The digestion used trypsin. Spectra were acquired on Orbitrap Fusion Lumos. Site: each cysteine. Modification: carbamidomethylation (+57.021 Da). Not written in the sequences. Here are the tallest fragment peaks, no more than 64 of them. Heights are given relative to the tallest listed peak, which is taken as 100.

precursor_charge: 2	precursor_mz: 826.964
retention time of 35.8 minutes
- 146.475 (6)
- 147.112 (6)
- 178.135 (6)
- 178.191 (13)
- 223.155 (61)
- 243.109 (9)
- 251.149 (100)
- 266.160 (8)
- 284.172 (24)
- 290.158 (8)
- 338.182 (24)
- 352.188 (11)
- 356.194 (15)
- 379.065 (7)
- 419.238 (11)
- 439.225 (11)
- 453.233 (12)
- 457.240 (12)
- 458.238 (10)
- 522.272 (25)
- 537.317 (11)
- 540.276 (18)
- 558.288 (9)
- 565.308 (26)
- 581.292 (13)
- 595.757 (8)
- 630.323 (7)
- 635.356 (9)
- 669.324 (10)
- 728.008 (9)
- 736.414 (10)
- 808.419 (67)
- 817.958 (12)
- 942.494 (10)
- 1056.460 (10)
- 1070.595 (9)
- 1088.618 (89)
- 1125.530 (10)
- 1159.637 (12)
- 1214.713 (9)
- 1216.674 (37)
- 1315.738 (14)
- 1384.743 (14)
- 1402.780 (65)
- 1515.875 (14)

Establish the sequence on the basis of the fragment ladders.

The neutral mass is 1651.913 Da for the 2+ precursor at m/z 826.964.

y series, reading in from the C-terminus, initial value water plus a proton (19.018):
y1 147.112: +128.094 = K
y2 284.172: +137.060 = H
y4 522.272: +238.100 = a gap, perhaps H + T
y5 635.356: +113.084 = L/I
y6 736.414: +101.058 = T
y(n) 1088.618: +352.204 = residues left unassigned
y(n) 1159.637: +71.019 = A
y(n) 1216.674: +57.037 = G
y(n) 1315.738: +99.064 = V
y(n) 1402.780: +87.042 = S
y(n) 1515.875: +113.095 = L/I
MH+ minus the last y ion: 137.05 = H

b series, read from the N-terminus, beginning at a proton (1.007):
b2 251.149: +250.142 = a gap, perhaps H + L/I
b3 338.182: +87.033 = S
b(n) 565.308: +227.126 = a gap, perhaps A + R, or L/I + N, or Q + V

Result: HLSVGA(352.204 Da)TL(238.100 Da)HK, incomplete where a mass is shown. Any L could be I.

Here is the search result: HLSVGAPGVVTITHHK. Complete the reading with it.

352.204: PGVV, 352.211 by calculation
238.100: TH, 238.107 by calculation
Whole peptide: calculated 1651.916 Da, measured 1651.913.

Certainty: 99%
Ions assigned: 147.112 y1, 223.155 a2, 251.149 b2, 266.160 y2-H2O, 284.172 y2, 338.182 b3, 419.238 b4-H2O, 522.272 y4, 537.317 a6, 565.308 b6, 635.356 y5, 736.414 y6, 817.958 precursor-H2O++, 1070.595 y10-H2O, 1088.618 y10, 1159.637 y11, 1214.713 b13-H2O, 1216.674 y12, 1315.738 y13, 1384.743 y14-H2O, 1402.780 y14, 1515.875 y15